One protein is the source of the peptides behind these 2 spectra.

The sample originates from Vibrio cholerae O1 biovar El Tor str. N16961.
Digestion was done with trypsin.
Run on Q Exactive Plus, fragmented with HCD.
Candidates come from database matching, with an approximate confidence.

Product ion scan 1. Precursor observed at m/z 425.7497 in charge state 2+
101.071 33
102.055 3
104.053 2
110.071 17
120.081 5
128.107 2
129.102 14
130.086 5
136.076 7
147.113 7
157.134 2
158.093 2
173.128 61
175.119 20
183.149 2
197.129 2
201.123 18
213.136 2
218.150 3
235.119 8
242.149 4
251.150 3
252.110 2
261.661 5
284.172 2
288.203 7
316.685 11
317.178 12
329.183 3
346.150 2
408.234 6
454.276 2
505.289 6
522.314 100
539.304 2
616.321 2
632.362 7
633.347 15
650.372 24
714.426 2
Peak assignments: 175.119 -> y1, 288.203 -> y2, 522.314 -> y4, 261.661 -> y4^2, 650.372 -> y5, 201.123 -> b2, 329.183 -> b3, 158.093 -> y1-NH3, 408.234 -> y3-NH3, 505.289 -> y4-NH3, 633.347 -> y5-NH3, 317.178 -> y5-NH3^2, 173.128 -> a2, 235.119 -> int(PH), 242.149 -> int(LQ), 251.150 -> int(HL), 101.071 -> imm(Q), 110.071 -> imm(H)
Sequence: SLQPHLR
Confidence: fairly high, 95%

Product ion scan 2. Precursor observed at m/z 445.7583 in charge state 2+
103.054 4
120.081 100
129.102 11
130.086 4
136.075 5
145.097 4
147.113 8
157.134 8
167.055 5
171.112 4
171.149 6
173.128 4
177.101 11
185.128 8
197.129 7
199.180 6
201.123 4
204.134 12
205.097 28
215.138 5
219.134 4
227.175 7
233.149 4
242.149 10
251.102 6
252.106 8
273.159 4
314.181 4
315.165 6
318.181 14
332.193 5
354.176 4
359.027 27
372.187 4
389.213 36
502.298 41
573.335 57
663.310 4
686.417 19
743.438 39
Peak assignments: 147.113 -> y1, 204.134 -> y2, 332.193 -> y3, 573.335 -> y6, 686.417 -> y7, 743.438 -> y8, 205.097 -> b2, 318.181 -> b3, 389.213 -> b4, 502.298 -> b5, 129.102 -> y1-H2O, 130.086 -> y1-NH3, 314.181 -> y3-H2O, 315.165 -> y3-NH3, 372.187 -> y4-NH3, 177.101 -> a2, 157.134 -> int(LA-CO), 171.112 -> int(GL), 185.128 -> int(LA), 242.149 -> int(GLA), 120.081 -> imm(F)
Sequence: FGLALGQGK
Confidence: high, 99%

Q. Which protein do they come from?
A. Glycerol-3-phosphate dehydrogenase [NAD(P)+] (gpsA, Q9KNT0).

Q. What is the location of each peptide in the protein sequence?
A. SLQPHLR (102-108), FGLALGQGK (271-279).

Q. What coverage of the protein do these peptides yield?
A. 16 of the 344 residues, or 5%.